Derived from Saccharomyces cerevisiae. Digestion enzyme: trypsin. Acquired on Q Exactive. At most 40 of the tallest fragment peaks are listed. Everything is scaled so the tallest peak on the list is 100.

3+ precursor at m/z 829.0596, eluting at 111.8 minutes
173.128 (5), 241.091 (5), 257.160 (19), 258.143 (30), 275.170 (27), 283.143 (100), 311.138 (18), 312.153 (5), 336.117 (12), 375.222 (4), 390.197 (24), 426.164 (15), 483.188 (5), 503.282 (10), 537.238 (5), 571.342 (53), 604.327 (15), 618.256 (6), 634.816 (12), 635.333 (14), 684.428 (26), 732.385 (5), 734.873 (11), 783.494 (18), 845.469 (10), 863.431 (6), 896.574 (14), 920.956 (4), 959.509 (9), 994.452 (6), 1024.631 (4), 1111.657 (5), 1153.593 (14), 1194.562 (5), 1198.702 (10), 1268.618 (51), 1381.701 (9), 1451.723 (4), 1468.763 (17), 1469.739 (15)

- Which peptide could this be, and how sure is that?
  1. FYDGYNGSISIN(+0.98)GHNIQTIDQK [99%]

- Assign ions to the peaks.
  257.160 [y2-H2O]; 258.143 [y2-NH3]; 275.170 [y2]; 283.143 [a2]; 311.138 [b2]; 336.117 [internal-YDG]; 390.197 [y3]; 426.164 [b3]; 483.188 [b4]; 503.282 [y4]; 604.327 [y5]; 634.816 [y11(2+)]; 732.385 [y6]; 734.873 [y13(2+)]; 845.469 [y7]; 863.431 [y16(2+)]; 959.509 [y8]; 1153.593 [y10]; 1268.618 [y11]; 1381.701 [y12]

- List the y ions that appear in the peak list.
  y2, y3, y4, y5, y6, y7, y8, y10, y11, y12, y13 and y16.

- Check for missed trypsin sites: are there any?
  No missed sites.

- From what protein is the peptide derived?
  Alpha-factor-transporting ATPase (STE6, P12866), residues 408 to 429.